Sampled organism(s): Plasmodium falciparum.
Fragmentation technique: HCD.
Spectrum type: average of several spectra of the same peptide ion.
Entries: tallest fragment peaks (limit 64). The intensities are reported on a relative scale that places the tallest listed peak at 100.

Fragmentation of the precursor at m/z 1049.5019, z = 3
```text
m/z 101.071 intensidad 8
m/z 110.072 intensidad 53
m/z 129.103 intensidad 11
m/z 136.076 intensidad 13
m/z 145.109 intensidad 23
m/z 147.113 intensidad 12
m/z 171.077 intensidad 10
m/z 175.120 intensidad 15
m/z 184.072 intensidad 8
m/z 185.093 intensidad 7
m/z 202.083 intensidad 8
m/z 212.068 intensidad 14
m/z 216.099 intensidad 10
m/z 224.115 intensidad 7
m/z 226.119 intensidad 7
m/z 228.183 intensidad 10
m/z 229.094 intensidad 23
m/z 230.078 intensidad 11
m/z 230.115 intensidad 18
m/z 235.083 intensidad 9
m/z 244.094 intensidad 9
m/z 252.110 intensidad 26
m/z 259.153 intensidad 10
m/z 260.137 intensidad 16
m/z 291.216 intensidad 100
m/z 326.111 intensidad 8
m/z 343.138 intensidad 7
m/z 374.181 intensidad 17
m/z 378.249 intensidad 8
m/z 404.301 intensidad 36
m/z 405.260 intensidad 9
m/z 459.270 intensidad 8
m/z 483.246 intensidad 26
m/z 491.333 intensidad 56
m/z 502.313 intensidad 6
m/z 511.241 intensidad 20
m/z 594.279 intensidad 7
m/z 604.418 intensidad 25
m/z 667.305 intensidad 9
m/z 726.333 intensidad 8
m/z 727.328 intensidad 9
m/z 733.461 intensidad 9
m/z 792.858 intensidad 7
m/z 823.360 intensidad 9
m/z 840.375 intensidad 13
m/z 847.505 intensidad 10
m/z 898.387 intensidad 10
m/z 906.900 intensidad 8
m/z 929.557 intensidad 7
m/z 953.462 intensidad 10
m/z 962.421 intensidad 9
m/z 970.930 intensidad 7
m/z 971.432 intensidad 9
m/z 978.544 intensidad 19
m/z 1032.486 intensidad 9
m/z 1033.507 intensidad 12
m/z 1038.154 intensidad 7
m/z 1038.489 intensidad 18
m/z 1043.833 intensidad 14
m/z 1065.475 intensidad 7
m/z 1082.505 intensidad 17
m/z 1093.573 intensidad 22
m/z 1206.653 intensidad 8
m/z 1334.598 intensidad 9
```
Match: (+144.10)-DNHTNNLEHNHNNNQIDMNELSLK(+144.10) (prob. 99%)
Mods: an iTRAQ 4-plex tag on the N-terminus and an iTRAQ 4-plex tag on K24
Chemical formula: C123[13C]6H204N42[15N]2O46S
Monoisotopic mass: 3145.4839 Da
Matched intensity: 71%
Bond coverage: 19 of 23
Assigned peaks:
101.071	immonium Q
110.072	immonium H
145.109	cleaved tag
216.099	internal TN
224.115	internal NH-CO
229.094	internal NN
244.094	internal NE
252.110	internal NH
260.137	b1
291.216	y1
343.138	internal NNN
374.181	b2
404.301	y2
483.246	a3
491.333	y3
511.241	b3
594.279	b4-H2O
604.418	y4
667.305	b10 2+
726.333	b5
727.328	b11-NH3 2+
733.461	y5
792.858	b12 2+
840.375	b6
847.505	y6
898.387	b14-NH3 2+
906.900	b14 2+
953.462	b7
962.421	b15-NH3 2+
970.930	b15 2+
971.432	b15 2+ isotope
978.544	y7
1043.833	prec-NH3 3+
1065.475	b8-NH3
1082.505	b8
1093.573	y8
1206.653	y9